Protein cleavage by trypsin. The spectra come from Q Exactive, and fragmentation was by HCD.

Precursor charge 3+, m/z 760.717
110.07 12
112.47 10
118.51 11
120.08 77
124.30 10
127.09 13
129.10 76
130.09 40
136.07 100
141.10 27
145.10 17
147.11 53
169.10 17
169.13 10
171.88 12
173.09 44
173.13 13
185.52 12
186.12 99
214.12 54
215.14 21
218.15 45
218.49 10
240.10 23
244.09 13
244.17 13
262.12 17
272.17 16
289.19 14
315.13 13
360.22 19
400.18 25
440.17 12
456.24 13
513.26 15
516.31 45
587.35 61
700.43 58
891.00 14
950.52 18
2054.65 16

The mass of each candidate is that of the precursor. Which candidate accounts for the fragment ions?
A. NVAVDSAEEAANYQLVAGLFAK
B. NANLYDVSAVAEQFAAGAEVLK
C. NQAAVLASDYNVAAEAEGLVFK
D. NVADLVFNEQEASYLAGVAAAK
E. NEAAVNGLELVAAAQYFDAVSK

Answer: D
Matched b and y ions by option: 3 for A, 1 for B, 1 for C, 12 for D and 3 for E.

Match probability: 99%
Matched peaks:
mz,ion
136.07,immonium Y
186.12,a2
120.08,immonium F
129.10,y1-H2O
587.35,y7
700.43,y8
214.12,b2
147.11,y1
218.15,y2
516.31,y6
130.09,y1-NH3
400.18,b4
360.22,y4
950.52,y10
262.12,int FN
145.10,y3++
513.26,b5
289.19,y3